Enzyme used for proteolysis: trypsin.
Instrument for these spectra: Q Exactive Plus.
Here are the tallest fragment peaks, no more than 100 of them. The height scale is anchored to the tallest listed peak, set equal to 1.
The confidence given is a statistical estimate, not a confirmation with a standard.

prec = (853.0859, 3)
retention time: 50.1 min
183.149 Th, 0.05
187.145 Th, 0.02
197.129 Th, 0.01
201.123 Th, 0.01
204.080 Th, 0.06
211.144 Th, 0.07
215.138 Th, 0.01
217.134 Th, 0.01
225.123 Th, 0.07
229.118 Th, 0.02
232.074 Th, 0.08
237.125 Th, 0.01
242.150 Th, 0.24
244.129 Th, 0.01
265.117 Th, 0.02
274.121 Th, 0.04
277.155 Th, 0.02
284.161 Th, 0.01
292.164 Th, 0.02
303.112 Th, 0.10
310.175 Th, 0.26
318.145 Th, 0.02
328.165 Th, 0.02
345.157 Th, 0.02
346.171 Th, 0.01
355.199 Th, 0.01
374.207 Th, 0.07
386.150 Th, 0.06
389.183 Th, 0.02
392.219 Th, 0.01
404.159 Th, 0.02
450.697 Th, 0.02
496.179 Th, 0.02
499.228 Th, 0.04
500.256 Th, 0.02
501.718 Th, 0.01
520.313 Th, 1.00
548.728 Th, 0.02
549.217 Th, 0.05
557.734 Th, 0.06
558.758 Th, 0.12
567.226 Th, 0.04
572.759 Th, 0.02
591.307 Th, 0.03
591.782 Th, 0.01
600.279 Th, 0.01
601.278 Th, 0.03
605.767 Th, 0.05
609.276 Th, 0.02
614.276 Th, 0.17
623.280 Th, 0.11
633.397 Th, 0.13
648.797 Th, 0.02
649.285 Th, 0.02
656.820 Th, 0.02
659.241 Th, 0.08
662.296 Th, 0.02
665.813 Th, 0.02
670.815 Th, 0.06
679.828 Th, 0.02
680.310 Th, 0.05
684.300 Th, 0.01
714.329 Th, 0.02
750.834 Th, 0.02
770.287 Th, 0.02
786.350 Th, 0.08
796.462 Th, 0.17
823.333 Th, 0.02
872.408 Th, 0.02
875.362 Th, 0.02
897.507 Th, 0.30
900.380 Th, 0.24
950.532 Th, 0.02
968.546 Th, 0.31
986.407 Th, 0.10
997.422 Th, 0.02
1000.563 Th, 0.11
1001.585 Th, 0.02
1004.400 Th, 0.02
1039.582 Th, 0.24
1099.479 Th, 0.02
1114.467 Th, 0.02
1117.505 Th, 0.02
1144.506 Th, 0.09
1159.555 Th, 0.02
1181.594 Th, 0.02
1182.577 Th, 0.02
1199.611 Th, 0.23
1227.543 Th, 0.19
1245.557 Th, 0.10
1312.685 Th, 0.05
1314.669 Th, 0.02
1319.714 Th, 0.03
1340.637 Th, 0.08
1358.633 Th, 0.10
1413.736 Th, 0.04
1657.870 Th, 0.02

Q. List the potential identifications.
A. LQYDEHNPFTIC(cam)AATYIPIYK
How sure: confident
Runners-up: none close

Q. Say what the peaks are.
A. int. IP-CO (183.149), int. TI-CO (187.145), int. TI-H2O (197.129), int. C(cam)A-CO (204.080), int. IP (211.144), int. TI (215.138), b2-NH3 (225.123), int. C(cam)A (232.074), int. TY-CO (237.125), b2 (242.150), int. AAT (244.129), int. TY (265.117), int. IC(cam) (274.121), int. YI (277.155), y2-H2O (292.164), int. C(cam)AA (303.112), y2 (310.175), int. IC(cam)A (345.157), int. YIP (374.207), int. C(cam)AAT (404.159), b7++ (450.697), int. DEHN (496.179), b8++ (499.228), y4 (520.313), b9++ (572.759), y10-H2O++ (591.307), b10-H2O++ (614.276), b10++ (623.280), y5 (633.397), b5 (649.285), b11-H2O++ (670.815), b11++ (679.828), b12-H2O++ (750.834), b6 (786.350), y6 (796.462), y7 (897.507), b7 (900.380), y8-H2O (950.532), y8 (968.546), y9 (1039.582), b9 (1144.506), y10-H2O (1181.594), y10-NH3 (1182.577), y10 (1199.611), b10-H2O (1227.543), b10 (1245.557), y11 (1312.685), b11-H2O (1340.637), b11 (1358.633), y12 (1413.736), y14 (1657.870)

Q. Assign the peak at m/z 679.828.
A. It is b11++ at m/z 679.828: the first 11 residues (LQYDEHNPFTI), charge 2+.

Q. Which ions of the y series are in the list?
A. y2, y4, y5, y6, y7, y8, y9, y10, y11, y12 and y14.

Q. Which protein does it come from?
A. Coatomer subunit alpha (NEZAVI_LOCUS3146, A0A9P0H3A2), residues 1145 to 1165.